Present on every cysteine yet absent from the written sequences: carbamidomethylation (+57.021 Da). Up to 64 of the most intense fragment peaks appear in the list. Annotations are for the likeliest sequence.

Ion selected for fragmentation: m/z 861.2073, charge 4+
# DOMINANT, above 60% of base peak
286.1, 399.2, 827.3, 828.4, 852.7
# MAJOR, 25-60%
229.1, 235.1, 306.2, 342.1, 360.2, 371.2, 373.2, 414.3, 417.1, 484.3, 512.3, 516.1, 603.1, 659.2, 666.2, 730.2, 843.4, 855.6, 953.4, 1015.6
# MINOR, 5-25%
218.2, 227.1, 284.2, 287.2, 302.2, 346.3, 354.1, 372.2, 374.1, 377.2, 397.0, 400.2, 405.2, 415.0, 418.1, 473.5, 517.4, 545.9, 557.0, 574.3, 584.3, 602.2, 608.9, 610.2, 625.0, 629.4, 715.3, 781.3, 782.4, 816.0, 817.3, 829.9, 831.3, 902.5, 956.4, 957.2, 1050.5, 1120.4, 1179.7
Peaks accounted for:
| m/z | ion |
|---|---|
| 218.2 | y(2) +AK |
| 346.3 | y(3) +Q |
| 417.1 | y(4) +A |
| 516.1 | y(5) +V |
| 629.4 | y(6) +I |
| 730.2 | y(7) +T |
| 827.3 | y(8) +P |
| 414.3 | y(8)²⁺ |
| 956.4 | y(9) +E |
| 286.1 | b(3) +GID |
| 399.2 | b(4) +L |
| 512.3 | b(5) +I |
| 1015.6 | b(19)²⁺ |
| 400.2 | b(4) 13C |
Top candidate: GIDLIIGGHTHTLVDKMEVVNNEEPTIVAQAK 0.90
Elemental formula: C150H249N41O49S; Calculated monoisotopic mass: 3440.7974 Da; Error: +0.8 ppm; Matched intensity: 32%; Bond coverage: 12 of 31; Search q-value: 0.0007; From protein: Trifunctional nucleotide phosphoesterase protein YfkN (yfkN, O34313); Location: 887-918; Protein's organism: Bacillus subtilis; Precursor neutral mass: 3440.800 Da; Order taken from the database: G1-D3, I6-V19, V20-E23, A31-K32

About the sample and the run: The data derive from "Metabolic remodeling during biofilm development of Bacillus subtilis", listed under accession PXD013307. Sample from Bacillus subtilis subsp. subtilis NCIB 3610 = ATCC 6051 = DSM 10. Sample details: strain: NCIB 3610; material: pellicle biofilm cells; time: 28 h. The protease here was trypsin. MS2 fragmentation method: HCD. Fragment masses are of low resolution, good to about 0.5 m/z.